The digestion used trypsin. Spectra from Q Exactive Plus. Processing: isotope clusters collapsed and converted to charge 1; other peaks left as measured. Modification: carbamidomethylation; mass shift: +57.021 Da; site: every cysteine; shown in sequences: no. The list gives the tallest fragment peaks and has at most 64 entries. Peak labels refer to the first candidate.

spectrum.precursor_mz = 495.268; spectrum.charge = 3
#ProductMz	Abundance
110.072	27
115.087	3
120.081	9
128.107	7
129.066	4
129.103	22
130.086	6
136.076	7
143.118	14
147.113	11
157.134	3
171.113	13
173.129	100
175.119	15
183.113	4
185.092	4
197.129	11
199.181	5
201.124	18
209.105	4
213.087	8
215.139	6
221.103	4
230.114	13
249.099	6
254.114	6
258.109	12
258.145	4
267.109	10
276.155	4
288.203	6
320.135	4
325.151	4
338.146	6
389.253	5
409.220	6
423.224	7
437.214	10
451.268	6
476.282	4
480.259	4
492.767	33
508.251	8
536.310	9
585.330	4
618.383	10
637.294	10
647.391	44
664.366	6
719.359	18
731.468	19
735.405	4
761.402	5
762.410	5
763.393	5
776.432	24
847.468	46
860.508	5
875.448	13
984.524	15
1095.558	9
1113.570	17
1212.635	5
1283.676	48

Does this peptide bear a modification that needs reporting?
No modifications to list.

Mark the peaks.
ion	m/z
y1	175.119
y2	288.203
y3	451.268
y5	647.391
y6	776.432
y7	847.468
y8	984.524
y8^2	492.767
y9	1113.570
y10	1212.635
y11	1283.676
b2	201.124
y9-H2O	1095.558
b2-H2O	183.113
a2	173.129
int(VA-CO)	143.118
int(VA)	171.113
int(PV)	197.129
int(HA)	209.105
int(EH-H2O)	249.099
int(EH)	267.109
int(EHA-H2O)	320.135
int(EHA)	338.146
int(AVEH)	437.214
H immonium	110.072
Y immonium	136.076

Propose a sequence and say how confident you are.
TVAVEHAEPVYLR (prob. 99%)

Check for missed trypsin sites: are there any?
Missed sites: 0.

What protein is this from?
tRNA threonylcarbamoyladenosine biosynthesis protein TsaB (tsaB, A0A2T4Y365), residues 207 to 219; the same sequence is also encoded elsewhere (other genes: 3).

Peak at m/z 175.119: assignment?
m/z 175.119: y1, the last residue (R), charge 1+.